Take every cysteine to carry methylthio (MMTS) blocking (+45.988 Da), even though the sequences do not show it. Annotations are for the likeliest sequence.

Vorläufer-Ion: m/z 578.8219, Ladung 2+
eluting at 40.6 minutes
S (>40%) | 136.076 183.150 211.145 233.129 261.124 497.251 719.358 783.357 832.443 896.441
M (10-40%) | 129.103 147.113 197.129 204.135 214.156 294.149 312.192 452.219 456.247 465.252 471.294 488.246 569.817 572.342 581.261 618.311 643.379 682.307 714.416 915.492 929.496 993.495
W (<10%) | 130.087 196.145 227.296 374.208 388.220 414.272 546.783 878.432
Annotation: 147.113 y1 | 204.135 y2 | 414.272 y4 | 471.294 y5 | 572.342 y6 | 643.379 y7 | 714.416 y8 | 915.492 y10 | 129.103 y1-18 | 130.087 y1-17 | 993.495 b11-17 | 214.156 a2 | 569.817 p-18^2+
ID: QLSNAATGPIGK
Assignment confidence: 99%
Other possibilities: -
PTMs: none
Bond coverage: 8 of 11
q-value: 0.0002
Order not fixed by the main ion series: Q1-L2, S3-N4, P9-I10

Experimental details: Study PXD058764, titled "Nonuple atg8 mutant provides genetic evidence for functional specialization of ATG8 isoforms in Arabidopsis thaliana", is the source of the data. The biological material was derived from Arabidopsis thaliana. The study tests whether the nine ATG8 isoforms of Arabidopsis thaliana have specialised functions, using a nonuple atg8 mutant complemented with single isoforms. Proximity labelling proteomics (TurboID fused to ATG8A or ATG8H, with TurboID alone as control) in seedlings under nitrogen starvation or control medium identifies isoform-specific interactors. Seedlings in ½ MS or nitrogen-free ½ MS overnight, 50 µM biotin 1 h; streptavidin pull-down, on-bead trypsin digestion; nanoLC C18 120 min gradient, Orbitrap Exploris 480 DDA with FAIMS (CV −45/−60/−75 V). Sample details: strain: Col-0; material: seedlings, 7-day-old; extract: streptavidin pull-down of biotinylated proteins, on-bead trypsin digest. Protein cleavage by trypsin. Which instrument and fragmentation? Orbitrap Exploris 480 and HCD.